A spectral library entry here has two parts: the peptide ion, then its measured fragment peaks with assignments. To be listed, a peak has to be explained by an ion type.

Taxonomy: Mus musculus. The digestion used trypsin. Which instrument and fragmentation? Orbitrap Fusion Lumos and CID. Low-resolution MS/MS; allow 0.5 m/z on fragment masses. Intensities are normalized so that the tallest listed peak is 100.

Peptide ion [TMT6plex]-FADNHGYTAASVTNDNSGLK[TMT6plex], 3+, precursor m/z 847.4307
376.13	33	y1
436.18	19	b6++
489.27	9	y2
517.85	26	b7++
546.45	41	y3
563.25	34	b3
568.44	23	b8++
603.68	21	b9++
630.16	14	b10-H2O++
633.29	18	y4
639.14	53	b10++
682.94	68	b11++
723.28	99	b12-H2O++
732.78	16	b12++
747.31	26	y5
783.07	40	b13++
814.34	18	b5
862.44	22	y6
897.71	52	b15++
954.66	18	b16++
976.36	36	y7
977.41	23	y7 13C
980.50	12	y17-H2O++
989.42	38	y17++
997.98	30	b17++
1026.60	18	b18++
1034.14	8	b7
1077.35	100	y8
1078.51	54	y8 13C
1083.30	95	b19++
1176.42	16	y9
1246.42	8	y10-NH3
1263.41	22	y10
1264.43	19	y10 13C
1334.46	12	y11
Confidence in the match: 99%

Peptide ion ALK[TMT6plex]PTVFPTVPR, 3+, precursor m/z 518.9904
285.19	8	y5++
320.18	4	b4++
358.69	7	y6++
370.86	9	b5++
411.36	23	b6-H2O++
420.29	28	b6++
484.92	46	b7-H2O++
493.97	45	b7++
507.37	23	y9++
513.09	97	p-H2O+++
542.34	31	b3 or b8++
569.27	100	y5
570.28	29	y5 13C
716.33	41	y6
717.39	19	y6 13C
815.56	11	y7
Confidence in the match: 99%

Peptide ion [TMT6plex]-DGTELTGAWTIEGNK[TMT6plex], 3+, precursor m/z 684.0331
376.27	26	y1
445.75	5	y6++
473.21	7	y2-NH3
487.78	22	b8++
490.24	30	y2
491.25	9	y2 13C
538.86	14	y7++
581.13	45	b9++
631.67	100	b10++
659.19	21	y4-NH3
676.21	63	y4
743.70	27	b12-H2O++ or b12-NH3++
745.25	10	b5
752.66	64	b12++
789.33	19	y5
790.46	10	y5 13C
846.29	11	b6
847.22	7	b6 13C
890.42	12	y6
891.43	5	y6 13C
974.34	42	b8
975.36	26	b8 13C
Confidence in the match: 99%

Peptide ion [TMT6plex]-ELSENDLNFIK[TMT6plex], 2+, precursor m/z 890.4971
359.08	19	b1
376.19	38	y1
472.17	27	b2
489.20	22	y2
636.24	25	y3
688.35	18	b4
750.36	25	y4
802.35	18	b5
846.42	13	y5-NH3
863.42	88	y5
864.48	15	y5 13C
881.73	100	p-H2O++
917.32	84	b6
1092.34	22	y7
1144.28	19	b8
1291.37	31	b9
1308.40	33	y9
Confidence in the match: 99%